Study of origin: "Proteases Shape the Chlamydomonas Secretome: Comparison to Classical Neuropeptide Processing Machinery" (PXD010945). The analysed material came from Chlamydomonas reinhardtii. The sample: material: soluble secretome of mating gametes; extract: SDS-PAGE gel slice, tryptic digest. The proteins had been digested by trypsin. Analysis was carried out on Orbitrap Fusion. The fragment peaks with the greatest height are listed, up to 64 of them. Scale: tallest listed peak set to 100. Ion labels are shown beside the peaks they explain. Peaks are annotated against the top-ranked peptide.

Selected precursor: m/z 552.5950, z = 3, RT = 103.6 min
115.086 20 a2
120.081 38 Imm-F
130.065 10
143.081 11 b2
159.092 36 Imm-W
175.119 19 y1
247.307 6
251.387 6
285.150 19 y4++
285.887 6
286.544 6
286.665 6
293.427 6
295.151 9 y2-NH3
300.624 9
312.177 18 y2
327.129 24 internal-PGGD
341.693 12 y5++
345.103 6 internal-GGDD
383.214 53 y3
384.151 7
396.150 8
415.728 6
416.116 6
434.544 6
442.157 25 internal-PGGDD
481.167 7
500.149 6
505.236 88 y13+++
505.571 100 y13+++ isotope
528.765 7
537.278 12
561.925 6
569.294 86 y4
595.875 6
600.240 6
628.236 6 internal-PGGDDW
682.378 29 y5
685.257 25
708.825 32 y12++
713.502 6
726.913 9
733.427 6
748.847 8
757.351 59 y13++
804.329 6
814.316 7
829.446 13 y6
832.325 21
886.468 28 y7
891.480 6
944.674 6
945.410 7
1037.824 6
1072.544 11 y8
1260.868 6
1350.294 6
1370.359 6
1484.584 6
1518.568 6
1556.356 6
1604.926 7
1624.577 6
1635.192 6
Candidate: AAPGGDDWGFLWAHR (99%)
Formula: C77H102N22O20 | Calculated mass: 1654.7641 Da | Precursor mass error: -0.5 ppm | Share of listed intensity explained: 71% | Protein: Thioredoxin domain-containing protein (CHLRE_02g093750v5, A0A2K3E1G0) | Taxon: Chlamydomonas reinhardtii | Residues whose order the peaks leave open: G4-D7